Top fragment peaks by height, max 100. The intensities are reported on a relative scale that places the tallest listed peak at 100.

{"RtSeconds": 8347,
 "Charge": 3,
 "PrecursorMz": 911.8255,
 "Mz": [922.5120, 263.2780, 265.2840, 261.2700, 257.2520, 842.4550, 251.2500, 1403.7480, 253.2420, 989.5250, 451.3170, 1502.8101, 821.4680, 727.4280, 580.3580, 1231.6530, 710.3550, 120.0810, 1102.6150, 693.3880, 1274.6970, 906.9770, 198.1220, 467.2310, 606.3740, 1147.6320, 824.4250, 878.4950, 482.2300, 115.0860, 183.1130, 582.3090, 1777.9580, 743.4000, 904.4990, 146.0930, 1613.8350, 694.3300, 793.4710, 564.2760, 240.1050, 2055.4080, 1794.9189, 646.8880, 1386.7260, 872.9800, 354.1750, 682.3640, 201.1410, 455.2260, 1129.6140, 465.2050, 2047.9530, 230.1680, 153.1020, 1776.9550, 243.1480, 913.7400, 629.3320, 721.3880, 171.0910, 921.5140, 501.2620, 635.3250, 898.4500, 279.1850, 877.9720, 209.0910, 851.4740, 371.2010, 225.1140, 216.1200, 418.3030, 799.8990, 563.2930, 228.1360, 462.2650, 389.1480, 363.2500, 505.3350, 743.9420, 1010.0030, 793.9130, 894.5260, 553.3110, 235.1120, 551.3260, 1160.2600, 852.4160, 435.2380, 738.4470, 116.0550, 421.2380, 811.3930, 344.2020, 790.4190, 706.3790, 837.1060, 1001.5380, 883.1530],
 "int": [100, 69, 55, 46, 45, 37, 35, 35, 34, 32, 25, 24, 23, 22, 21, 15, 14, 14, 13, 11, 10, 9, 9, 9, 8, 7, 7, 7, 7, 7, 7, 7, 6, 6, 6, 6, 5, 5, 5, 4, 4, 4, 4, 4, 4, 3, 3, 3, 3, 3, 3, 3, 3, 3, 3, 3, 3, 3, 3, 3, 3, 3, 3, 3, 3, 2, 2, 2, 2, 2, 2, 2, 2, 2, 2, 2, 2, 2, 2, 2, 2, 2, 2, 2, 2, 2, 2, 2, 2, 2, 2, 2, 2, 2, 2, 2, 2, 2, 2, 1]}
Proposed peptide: (tmtpro)-LSTSQTPQQQVELFDFEK(tmtpro)
How sure: very strong, 99%
Mods: a TMTpro tag on the N-terminus and a TMTpro tag on K18
Theoretical neutral mass: 2732.4518 Da
Explained intensity: 44%
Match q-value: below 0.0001
Peak identities: 922.5120 b6; 842.4550 y4; 1403.7480 b10; 989.5250 y5; 451.3170 y1; 1502.8101 b11; 821.4680 b5; 727.4280 y3; 580.3580 y2; 1231.6530 y7; 120.0810 imm(F); 1102.6150 y6; 606.3740 b3; 1147.6320 b8; 904.4990 b6-H2O; 1613.8350 b12-H2O; 793.4710 a5; 1794.9189 y12-NH3; 1386.7260 b10-NH3; 354.1750 int PQQ; 455.2260 int QTPQ; 1129.6140 b8-H2O; 721.3880 y9-NH3 2+; 418.3030 b1; 228.1360 int QV; 505.3350 b2; 793.9130 y10 2+; 894.5260 a6

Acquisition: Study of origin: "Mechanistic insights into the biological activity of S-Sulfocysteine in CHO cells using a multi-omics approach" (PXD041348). Sample origin: Cricetulus griseus. Conditions of this sample: run type: fraction series; strain: CHO-K1 GS; material: cells; extract: tryptic peptides, high pH reversed-phase fraction; fraction: fraction 3. The protease here was trypsin. The peptides were measured on timsTOF Pro.